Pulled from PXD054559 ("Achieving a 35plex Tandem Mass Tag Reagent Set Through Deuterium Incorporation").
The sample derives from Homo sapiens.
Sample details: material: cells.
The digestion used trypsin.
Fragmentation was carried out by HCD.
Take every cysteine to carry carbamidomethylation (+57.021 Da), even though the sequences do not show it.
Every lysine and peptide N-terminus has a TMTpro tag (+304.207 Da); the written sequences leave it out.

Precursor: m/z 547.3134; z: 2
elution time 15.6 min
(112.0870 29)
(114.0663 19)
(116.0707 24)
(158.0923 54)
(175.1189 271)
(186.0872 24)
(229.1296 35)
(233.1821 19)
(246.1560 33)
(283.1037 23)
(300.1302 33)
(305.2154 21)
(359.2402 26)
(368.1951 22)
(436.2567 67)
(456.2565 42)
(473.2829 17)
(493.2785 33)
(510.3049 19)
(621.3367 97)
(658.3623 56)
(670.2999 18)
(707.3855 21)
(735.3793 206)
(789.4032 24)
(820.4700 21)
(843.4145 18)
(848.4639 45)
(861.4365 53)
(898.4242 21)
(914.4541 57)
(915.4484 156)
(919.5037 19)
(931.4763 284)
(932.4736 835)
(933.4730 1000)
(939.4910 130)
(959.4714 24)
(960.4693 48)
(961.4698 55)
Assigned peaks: imm. R-NH3 112.0870, y1-NH3 158.0923, y1 175.1189, y2-NH3 229.1296, y2 246.1560, internal-GQN 300.1302, tag ion 305.2154, y3 359.2402, b1 436.2567, y4-NH3 456.2565, y4 473.2829, b2 493.2785, b3 621.3367, y6 658.3623, a4 707.3855, b4 735.3793, a5 820.4700, b5 848.4639, b6 919.5037
Candidate: MGQNLAR (0.90)
PTMs: only the fixed ones
Backbone bonds with an ion: 6 of 6
Precursor neutral mass: 1092.612 Da